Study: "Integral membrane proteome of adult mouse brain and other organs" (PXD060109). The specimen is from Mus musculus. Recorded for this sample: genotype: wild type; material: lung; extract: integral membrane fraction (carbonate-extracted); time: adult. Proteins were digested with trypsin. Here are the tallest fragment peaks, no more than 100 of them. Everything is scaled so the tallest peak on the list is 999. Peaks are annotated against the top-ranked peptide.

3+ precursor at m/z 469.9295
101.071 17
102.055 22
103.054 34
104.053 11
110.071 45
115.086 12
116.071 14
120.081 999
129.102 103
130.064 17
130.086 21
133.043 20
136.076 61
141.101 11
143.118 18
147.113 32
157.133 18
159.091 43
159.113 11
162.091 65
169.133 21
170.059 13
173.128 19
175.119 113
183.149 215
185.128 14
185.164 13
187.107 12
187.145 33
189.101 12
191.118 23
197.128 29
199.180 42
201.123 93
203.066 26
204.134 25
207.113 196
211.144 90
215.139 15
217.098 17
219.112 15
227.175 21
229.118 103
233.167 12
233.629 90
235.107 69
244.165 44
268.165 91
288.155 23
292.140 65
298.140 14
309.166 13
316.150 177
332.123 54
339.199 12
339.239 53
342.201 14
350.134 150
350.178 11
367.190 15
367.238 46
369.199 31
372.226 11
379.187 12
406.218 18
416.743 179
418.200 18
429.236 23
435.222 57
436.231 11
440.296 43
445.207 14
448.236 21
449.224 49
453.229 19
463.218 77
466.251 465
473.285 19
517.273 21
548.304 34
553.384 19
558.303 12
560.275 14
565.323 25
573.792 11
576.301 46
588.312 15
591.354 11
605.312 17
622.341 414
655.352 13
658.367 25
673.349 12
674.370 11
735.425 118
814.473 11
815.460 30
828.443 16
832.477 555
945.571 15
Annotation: 175.119 [y1 +R]; 369.199 [y2 +H[+57.0215]]; 466.251 [y3 +P]; 233.629 [y3++]; 565.323 [y4 +V]; 622.341 [y5 +G]; 735.425 [y6 +I]; 832.477 [y7 +P]; 416.743 [y7++]; 473.285 [y8++ +I]; 235.107 [b2 +FS]; 350.134 [b3 +D]; 463.218 [b4 +L]; 576.301 [b5 +I]; 673.349 [b6 +P]; 449.224 [y3-NH3]; 605.312 [y5-NH3]; 217.098 [b2-H2O]; 332.123 [b3-H2O]; 445.207 [b4-H2O]; 207.113 [a2]; 435.222 [a4]; 548.304 [a5]; 169.133 [internal-VP-CO]; 183.149 [internal-IP-CO]; 197.128 [internal-VP]; 199.180 [internal-LI-CO]; 201.123 [internal-DL-CO]; 203.066 [internal-SD]; 211.144 [internal-IP]; 227.175 [internal-LI]; 229.118 [internal-DL]; 268.165 [internal-PIG]; 292.140 [internal-PH[+57.0215]]; 298.140 [internal-SDL-H2O]; 316.150 [internal-SDL]; 342.201 [internal-DLI]; 429.236 [internal-SDLI]; 658.367 [internal-PIGVPH[+57.0215]]; 110.071 [immonium H]; 120.081 [immonium F]
Candidate: FSDLIPIGVPH[+57.0215]R (confidence 90%)
Mods: carbamidomethylation on H11; Molecular formula: C65H102N18O17; Calculated mass: 1406.7670 Da; Intensity explained: 79%; Cleavages seen: 10 of 11; From protein: Cytochrome P450 2B10 (Cyp2b10, P12791); Precursor neutral mass: 1406.767 Da; Stretches of unproven order: F1-S2